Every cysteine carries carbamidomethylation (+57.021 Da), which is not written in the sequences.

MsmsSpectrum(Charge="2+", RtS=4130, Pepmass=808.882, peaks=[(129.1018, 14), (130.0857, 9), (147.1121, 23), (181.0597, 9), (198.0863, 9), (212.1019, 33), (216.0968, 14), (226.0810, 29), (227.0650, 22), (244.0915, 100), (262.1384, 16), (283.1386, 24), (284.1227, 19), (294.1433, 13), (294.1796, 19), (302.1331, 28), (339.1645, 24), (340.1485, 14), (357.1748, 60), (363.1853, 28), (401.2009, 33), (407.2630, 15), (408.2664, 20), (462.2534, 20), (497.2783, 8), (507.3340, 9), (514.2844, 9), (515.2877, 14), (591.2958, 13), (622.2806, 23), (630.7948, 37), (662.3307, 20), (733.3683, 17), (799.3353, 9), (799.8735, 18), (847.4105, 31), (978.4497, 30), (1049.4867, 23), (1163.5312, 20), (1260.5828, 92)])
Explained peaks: y1 at 147.1121, y2 at 262.1384, y3 at 363.1853, y4 at 462.2534, y5 at 591.2958, y6 at 662.3307, y7 at 733.3683, y8 at 847.4105, y9 at 978.4497, y10 at 1049.4867, y11 at 1163.5312, y12 at 1260.5828, y12++ at 630.7948, b2 at 244.0915, b3 at 357.1748, y1-H2O at 129.1018, y1-NH3 at 130.0857, b2-H2O at 226.0810, b2-NH3 at 227.0650, b3-H2O at 339.1645, b3-NH3 at 340.1485, b6-NH3 at 622.2806, a2 at 216.0968, prec-H2O++ at 799.8735, int PN at 212.1019, int PNA at 283.1386, int AEVT at 401.2009
Putative IDs:
1) QDLPNAMNAAEVTDK, probability 99%
PTMs: none; Calculated mass: 1615.7512 Da; Matched intensity: 81%; Backbone bonds with an ion: 13 of 14; Protein's organism: Sparus aurata; Residues the ladder does not order: Q1-D2

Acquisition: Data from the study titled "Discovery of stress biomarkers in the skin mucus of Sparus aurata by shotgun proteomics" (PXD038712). The sample is from Sparus aurata. Experimental condition: material: skin mucus; treatment: hypoxia. Protease used: trypsin. Instrument: Q Exactive.